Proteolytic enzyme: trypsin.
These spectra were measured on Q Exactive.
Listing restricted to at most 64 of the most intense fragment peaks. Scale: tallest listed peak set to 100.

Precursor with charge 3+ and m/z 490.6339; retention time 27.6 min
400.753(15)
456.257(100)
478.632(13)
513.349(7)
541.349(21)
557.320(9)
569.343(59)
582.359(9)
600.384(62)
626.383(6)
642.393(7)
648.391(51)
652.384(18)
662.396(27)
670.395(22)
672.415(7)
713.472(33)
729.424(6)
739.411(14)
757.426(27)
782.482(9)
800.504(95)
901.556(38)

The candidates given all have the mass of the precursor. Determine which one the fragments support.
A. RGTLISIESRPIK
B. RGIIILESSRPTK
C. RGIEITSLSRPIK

Best fit: C
Tally of matched b and y ions: 6 for A, 1 for B and 12 for C.

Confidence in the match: 0.99
Fragment ions: y4 = 513.349; y5 = 600.384; y6 = 713.472; y7 = 800.504; y7^2 = 400.753; y8 = 901.556; b4 = 456.257; b5 = 569.343; b6 = 670.395; b7 = 757.426; b10^2 = 557.320; b12^2 = 662.396; y7-H2O = 782.482; y12-H2O^2 = 648.391; b6-H2O = 652.384; b7-H2O = 739.411; a5 = 541.349; a6 = 642.393; a7 = 729.424